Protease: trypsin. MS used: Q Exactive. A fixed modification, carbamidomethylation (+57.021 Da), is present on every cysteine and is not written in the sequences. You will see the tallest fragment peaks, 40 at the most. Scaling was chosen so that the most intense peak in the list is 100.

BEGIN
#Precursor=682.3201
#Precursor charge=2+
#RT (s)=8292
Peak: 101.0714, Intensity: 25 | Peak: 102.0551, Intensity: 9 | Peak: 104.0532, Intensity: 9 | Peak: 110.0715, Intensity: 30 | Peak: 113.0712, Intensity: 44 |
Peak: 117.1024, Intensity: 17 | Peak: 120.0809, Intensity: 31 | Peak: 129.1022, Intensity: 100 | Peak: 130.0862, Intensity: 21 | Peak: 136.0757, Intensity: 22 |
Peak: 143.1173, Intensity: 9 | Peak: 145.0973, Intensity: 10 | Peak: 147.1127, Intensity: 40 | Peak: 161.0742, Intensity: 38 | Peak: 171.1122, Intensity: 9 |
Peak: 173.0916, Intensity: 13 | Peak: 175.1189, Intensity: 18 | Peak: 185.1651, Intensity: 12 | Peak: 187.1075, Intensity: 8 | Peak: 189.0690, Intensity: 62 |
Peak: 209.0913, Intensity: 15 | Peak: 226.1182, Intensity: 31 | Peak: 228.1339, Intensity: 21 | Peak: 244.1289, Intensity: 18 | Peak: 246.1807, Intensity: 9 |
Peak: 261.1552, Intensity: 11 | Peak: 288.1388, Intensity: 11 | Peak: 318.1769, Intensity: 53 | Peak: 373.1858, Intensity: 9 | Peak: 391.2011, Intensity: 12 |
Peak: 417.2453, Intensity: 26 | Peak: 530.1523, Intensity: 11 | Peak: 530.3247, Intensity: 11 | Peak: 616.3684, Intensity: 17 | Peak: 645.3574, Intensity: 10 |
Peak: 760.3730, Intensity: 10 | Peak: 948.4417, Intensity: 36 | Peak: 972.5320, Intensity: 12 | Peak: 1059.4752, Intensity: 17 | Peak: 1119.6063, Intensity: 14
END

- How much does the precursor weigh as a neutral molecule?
  Take the m/z, subtract 1.00728, multiply what remains by 2, and you get 1362.626 Da.

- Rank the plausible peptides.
  - GMVQGMDDIVGGGK (confidence 0.99)

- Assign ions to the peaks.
  101.0714 → imm(Q)
104.0532 → imm(M)
129.1022 → y1-H2O
130.0862 → y1-NH3
147.1127 → y1
161.0742 → a2
187.1075 → y2-NH3
189.0690 → b2
228.1339 → int(VQ)
244.1289 → y3-NH3
261.1552 → y3
288.1388 → b3
318.1769 → y4
417.2453 → y5
530.3247 → y6
645.3574 → y7
948.4417 → y10
1059.4752 → y11-NH3